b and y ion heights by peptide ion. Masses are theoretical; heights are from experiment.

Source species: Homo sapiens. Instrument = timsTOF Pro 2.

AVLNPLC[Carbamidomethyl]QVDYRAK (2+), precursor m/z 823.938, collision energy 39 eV
picco 284.197 int. 3787 [b3];
picco 374.251 int. 8462 [y3];
picco 398.240 int. 7632 [b4];
picco 495.293 int. 5620 [b5];
picco 537.314 int. 6274 [y4];
picco 608.377 int. 2072 [b6];
picco 652.341 int. 533 [y5];
picco 751.410 int. 2485 [y6];
picco 768.407 int. 3669 [b7];
picco 879.468 int. 3313 [y7];
picco 1039.499 int. 10000 [y8];
picco 1110.561 int. 3018 [b10];
picco 1152.583 int. 1835 [y9];
picco 1249.636 int. 4023 [y10];
picco 1273.625 int. 3196 [b11];
picco 1363.679 int. 2959 [y11];
picco 1476.763 int. 2426 [y12]

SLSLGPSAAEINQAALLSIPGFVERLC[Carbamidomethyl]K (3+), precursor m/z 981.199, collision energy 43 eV
picco 288.155 int. 8716 [b3];
picco 458.261 int. 9712 [b5];
picco 553.295 int. 5786 [y9++];
picco 713.383 int. 7427 [b8];
picco 801.955 int. 9712 [y14++];
picco 804.440 int. 10000 [y6];
picco 837.474 int. 4570 [y15++];
picco 901.503 int. 1929 [y16++];
picco 951.508 int. 3428 [y7];
picco 958.525 int. 7856 [y17++];
picco 1026.547 int. 3501 [b11];
picco 1079.588 int. 6929 [y19++];
picco 1105.582 int. 3643 [y9];
picco 1115.107 int. 4072 [y20++];
picco 1140.589 int. 7500 [b12];
picco 1150.625 int. 6572 [y21++];
picco 1194.141 int. 5786 [y22++];
picco 1242.668 int. 8145 [y23++];
picco 1271.178 int. 5928 [y24++];
picco 1371.236 int. 4644 [y26++]

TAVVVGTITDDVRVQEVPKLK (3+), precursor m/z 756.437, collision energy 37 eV
picco 243.176 int. 277 [y4++];
picco 260.197 int. 657 [y2];
picco 272.160 int. 3376 [b3];
picco 371.229 int. 5688 [b4];
picco 388.292 int. 49 [y3];
picco 470.297 int. 592 [b5];
picco 485.345 int. 1189 [y4];
picco 527.319 int. 739 [b6];
picco 548.846 int. 651 [y9++];
picco 584.413 int. 537 [y5];
picco 598.380 int. 999 [y10++];
picco 628.366 int. 565 [b7];
picco 655.893 int. 309 [y11++];
picco 713.407 int. 1172 [y12++];
picco 713.456 int. 348 [y6];
picco 713.899 int. 299 [b14++];
picco 741.451 int. 597 [b8];
picco 763.930 int. 2258 [y13++];
picco 820.473 int. 1042 [y14++];
picco 841.514 int. 494 [y7];
picco 842.498 int. 586 [b9];
picco 870.996 int. 3687 [y15++];
picco 891.983 int. 760 [b17++];
picco 899.507 int. 10000 [y16++];
picco 940.583 int. 326 [y8];
picco 949.041 int. 9043 [y17++];
picco 957.525 int. 396 [b10];
picco 998.576 int. 5635 [y18++];
picco 1004.557 int. 277 [b19++];
picco 1048.110 int. 1580 [y19++];
picco 1061.099 int. 255 [b20++];
picco 1072.552 int. 548 [b11];
picco 1083.628 int. 842 [y20++];
picco 1096.684 int. 49 [y9];
picco 1195.752 int. 424 [y10];
picco 1310.779 int. 293 [y11];
picco 1526.854 int. 516 [y13]

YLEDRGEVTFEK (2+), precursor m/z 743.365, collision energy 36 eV
picco 276.155 int. 6396 [y2];
picco 423.224 int. 2449 [y3];
picco 524.271 int. 6528 [y4];
picco 677.325 int. 4285 [b5];
picco 734.347 int. 3333 [b6];
picco 809.404 int. 4829 [y7];
picco 863.389 int. 4285 [b7];
picco 962.458 int. 3606 [b8];
picco 965.505 int. 10000 [y8];
picco 1063.505 int. 7280 [b9];
picco 1080.532 int. 5850 [y9];
picco 1210.574 int. 3333 [b10];
picco 1339.616 int. 8369 [b11]

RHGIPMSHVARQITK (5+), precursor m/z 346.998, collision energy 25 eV
picco 248.160 int. 846 [y2];
picco 294.167 int. 2417 [b2];
picco 351.189 int. 10000 [b3];
picco 464.273 int. 6406 [b4];
picco 476.788 int. 2054 [y8++];
picco 634.351 int. 2296 [y11++];
picco 692.366 int. 2871 [b6];
picco 716.441 int. 2417 [y6];
picco 779.398 int. 2327 [b7];
picco 815.510 int. 3232 [y7];
picco 952.569 int. 2477 [y8]

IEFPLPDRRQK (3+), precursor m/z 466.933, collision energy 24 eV
picco 243.134 int. 1400 [b2];
picco 294.190 int. 2036 [y4++];
picco 456.772 int. 3013 [y7++];
picco 505.299 int. 7622 [y8++];
picco 578.833 int. 10000 [y9++];
picco 587.374 int. 603 [y4];
picco 643.354 int. 7510 [y10++];
picco 702.401 int. 326 [y5]